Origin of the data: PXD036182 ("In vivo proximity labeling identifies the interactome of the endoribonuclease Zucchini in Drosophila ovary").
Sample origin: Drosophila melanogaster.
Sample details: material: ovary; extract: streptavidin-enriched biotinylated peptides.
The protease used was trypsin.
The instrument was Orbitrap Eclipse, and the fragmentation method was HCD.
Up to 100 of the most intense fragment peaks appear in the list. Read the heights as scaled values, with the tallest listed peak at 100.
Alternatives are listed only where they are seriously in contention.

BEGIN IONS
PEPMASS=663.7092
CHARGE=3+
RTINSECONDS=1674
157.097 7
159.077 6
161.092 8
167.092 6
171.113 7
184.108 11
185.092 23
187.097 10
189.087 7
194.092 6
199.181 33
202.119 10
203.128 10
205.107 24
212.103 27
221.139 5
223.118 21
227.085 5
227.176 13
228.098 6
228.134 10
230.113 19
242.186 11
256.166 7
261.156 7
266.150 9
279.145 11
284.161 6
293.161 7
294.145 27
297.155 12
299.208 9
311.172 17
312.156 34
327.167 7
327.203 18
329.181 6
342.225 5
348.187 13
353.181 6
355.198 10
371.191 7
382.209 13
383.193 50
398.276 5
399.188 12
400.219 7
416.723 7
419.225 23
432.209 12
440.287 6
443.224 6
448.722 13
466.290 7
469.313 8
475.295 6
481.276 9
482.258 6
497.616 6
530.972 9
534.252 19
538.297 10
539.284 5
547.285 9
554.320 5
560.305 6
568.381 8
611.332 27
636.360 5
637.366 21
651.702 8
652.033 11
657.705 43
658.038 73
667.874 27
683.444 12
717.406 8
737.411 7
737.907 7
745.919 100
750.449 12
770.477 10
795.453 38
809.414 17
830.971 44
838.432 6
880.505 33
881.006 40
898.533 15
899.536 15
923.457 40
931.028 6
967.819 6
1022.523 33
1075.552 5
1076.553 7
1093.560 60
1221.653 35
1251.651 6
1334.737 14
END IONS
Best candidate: QTVAVGVIKAVNFKDASGGK
How sure: very high, 99%
Modifications: none
Error: +0.1 ppm
Matched intensity: 69%
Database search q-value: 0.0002
Neutral mass: 1988.106 Da
Stretches of unproven order: F13-K14, G18-K20
Fragment assignments: y3 261.156, y4 348.187, y5 419.225, y6 534.252, y8 809.414, y9 923.457, y10 1022.523, y11 1093.560, y11 2+ 547.285, y12 1221.653, y12 2+ 611.332, y13 1334.737, y13 2+ 667.874, y14 2+ 717.406, y15 2+ 745.919, y16 2+ 795.453, y17 2+ 830.971, y17 3+ 554.320, y18 2+ 880.505, y19 2+ 931.028, b2 230.113, b3 329.181, b4 400.219, y11-H2O 1075.552, y15-NH3 2+ 737.411, b2-H2O 212.103, b3-H2O 311.172, b3-NH3 312.156, b4-H2O 382.209, b4-NH3 383.193, b5-H2O 481.276, b5-NH3 482.258, b6-H2O 538.297, b6-NH3 539.284, b7-H2O 637.366, b8-H2O 750.449, b10-H2O 2+ 475.295, a2 202.119, prec-H2O 3+ 657.705, prec-NH3 3+ 658.038, int VG 157.097, int AS 159.077, int VA 171.113, int AVG 228.134, int IK 242.186, int VGV 256.166, int KAV 299.208, int VAVG 327.203, int GVIK 398.276, y15-NH3 2+ M+1 737.907, y18 2+ M+1 881.006, y11-H2O M+1 1076.553